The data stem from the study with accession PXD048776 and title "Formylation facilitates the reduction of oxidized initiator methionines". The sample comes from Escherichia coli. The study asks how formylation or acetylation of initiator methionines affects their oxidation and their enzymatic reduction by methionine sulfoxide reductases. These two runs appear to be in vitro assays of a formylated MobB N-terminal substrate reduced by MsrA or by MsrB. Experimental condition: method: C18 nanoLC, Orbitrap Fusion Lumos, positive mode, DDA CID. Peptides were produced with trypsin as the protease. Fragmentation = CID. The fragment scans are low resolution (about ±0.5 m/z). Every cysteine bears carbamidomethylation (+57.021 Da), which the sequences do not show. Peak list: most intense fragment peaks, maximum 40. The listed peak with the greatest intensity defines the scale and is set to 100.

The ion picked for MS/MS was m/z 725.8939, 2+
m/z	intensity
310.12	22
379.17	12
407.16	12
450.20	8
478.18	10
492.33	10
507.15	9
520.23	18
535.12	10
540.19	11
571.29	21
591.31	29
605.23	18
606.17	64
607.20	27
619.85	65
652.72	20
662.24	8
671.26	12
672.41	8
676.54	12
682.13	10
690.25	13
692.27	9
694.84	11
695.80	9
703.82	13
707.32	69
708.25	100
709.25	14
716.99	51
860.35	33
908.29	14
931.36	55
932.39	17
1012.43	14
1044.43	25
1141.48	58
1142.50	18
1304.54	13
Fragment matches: 310.12: y2, 379.17: a4, 407.16: b4, 450.20: b9++, 492.33: a5, 520.23: b5, 535.12: y4-NH3, 571.29: b11++, 591.31: b6, 619.85: y11++, 652.72: b12++, 676.54: y12++, 716.99: precursor-H2O++, 860.35: y7, 931.36: y8, 932.39: y8 isotope, 1012.43: b10, 1044.43: y9, 1141.48: b11, 1142.50: b11 isotope, 1304.54: b12
Possible sequences:
1. VIGHLAHGNLEYK	99%
Chemical formula: C66H103N19O18 | Theoretical neutral mass: 1449.7728 Da | Error: +0.3 ppm | Protein match: ATP synthase gamma chain (atpG, P0ABA8) | Neutral mass: 1449.773 Da